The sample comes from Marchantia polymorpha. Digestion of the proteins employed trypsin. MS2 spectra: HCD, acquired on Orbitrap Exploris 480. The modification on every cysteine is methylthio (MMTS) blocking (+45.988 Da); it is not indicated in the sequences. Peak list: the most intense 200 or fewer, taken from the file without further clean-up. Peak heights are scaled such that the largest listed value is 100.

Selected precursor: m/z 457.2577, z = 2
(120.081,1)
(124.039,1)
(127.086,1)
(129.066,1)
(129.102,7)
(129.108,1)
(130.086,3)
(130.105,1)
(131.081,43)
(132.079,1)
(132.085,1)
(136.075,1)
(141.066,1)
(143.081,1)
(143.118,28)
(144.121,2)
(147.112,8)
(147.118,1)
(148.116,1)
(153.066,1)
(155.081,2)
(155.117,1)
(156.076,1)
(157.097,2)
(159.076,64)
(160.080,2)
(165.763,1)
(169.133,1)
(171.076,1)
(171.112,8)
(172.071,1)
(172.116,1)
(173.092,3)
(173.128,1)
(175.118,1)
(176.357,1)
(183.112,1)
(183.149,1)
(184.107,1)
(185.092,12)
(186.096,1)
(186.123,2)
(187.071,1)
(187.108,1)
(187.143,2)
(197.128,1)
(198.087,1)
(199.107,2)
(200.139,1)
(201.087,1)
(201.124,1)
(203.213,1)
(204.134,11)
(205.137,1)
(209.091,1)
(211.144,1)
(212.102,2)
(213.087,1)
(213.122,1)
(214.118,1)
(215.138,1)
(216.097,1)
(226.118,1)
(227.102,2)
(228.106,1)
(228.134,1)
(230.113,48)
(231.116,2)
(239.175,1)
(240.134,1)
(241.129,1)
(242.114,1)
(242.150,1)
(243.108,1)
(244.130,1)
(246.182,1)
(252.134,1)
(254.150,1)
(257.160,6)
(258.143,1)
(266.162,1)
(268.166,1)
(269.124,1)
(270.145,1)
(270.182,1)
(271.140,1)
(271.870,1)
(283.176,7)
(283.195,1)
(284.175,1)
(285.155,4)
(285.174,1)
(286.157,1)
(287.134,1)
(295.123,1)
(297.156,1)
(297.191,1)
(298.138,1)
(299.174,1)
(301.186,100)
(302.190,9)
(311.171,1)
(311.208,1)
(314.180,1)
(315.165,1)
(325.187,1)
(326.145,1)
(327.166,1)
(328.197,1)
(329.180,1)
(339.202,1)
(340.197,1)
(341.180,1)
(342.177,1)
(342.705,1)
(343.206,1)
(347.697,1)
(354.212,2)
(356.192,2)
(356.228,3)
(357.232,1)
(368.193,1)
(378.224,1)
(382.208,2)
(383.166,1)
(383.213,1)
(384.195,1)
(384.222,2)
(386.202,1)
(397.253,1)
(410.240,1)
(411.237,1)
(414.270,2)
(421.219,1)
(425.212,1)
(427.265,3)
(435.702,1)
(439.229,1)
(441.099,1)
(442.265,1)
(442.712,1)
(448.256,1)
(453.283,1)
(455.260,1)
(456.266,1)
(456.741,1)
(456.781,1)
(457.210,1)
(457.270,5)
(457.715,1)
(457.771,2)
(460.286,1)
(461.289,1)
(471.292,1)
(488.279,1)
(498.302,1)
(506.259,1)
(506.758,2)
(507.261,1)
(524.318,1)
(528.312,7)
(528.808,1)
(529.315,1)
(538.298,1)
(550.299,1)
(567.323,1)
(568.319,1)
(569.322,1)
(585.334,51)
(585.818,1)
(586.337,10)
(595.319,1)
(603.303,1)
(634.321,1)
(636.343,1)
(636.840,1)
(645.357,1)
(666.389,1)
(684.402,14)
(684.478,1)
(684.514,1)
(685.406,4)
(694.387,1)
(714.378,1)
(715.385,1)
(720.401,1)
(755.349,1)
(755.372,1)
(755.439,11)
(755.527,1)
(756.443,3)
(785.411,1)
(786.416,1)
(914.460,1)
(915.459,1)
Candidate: SAAVGGGLPGK
Reliability: very strong
Modifications: none
Calculated monoisotopic mass: 912.5029 Da
Backbone bonds with an ion: 9 of 10
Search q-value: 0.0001
Protein's organism: Marchantia polymorpha
Observed mass: 912.501 Da
Order not shown by the fragments: S1-A2
Fragment assignments:
m/z 147.112: y(1)
m/z 204.134: y(2)
m/z 301.186: y(3)
m/z 414.270: y(4)
m/z 471.292: y(5)
m/z 528.312: y(6)
m/z 585.334: y(7)
m/z 684.402: y(8)
m/z 342.705: y(8) 2+
m/z 755.439: y(9)
m/z 378.224: y(9) 2+
m/z 159.076: b(2)
m/z 230.113: b(3)
m/z 329.180: b(4)
m/z 386.202: b(5)
m/z 129.102: y(1)-H2O
m/z 130.086: y(1)-NH3
m/z 186.123: y(2)-H2O
m/z 187.108: y(2)-NH3
m/z 283.176: y(3)-H2O
m/z 141.066: b(2)-H2O
m/z 212.102: b(3)-H2O
m/z 311.171: b(4)-H2O
m/z 368.193: b(5)-H2O
m/z 425.212: b(6)-H2O
m/z 595.319: b(8)-H2O
m/z 131.081: a(2)
m/z 448.256: p-H2O 2+
m/z 127.086: int PG-CO
m/z 143.081: int AA
m/z 143.118: int AV-CO
m/z 155.081: int PG
m/z 157.097: int VG
m/z 171.112: int AV
m/z 172.071: int GGG
m/z 183.149: int LP-CO
m/z 211.144: int LP
m/z 214.118: int VGG
m/z 228.134: int AVG
m/z 242.150: int AAV
m/z 268.166: int GLP
m/z 271.140: int VGGG
m/z 285.155: int AVGG
m/z 325.187: int GGLP
m/z 130.105: y(1)-H2O M+1
m/z 132.085: a(2) M+1
m/z 144.121: int AV-CO M+1
m/z 148.116: y(1) M+1
m/z 160.080: b(2) M+1
m/z 172.116: int AV M+1
m/z 205.137: y(2) M+1
m/z 231.116: b(3) M+1
m/z 286.157: int AVGG M+1
m/z 302.190: y(3) M+1
m/z 343.206: y(8) 2+ M+1
m/z 529.315: y(6) M+1
m/z 586.337: y(7) M+1
m/z 685.406: y(8) M+1
m/z 756.443: y(9) M+1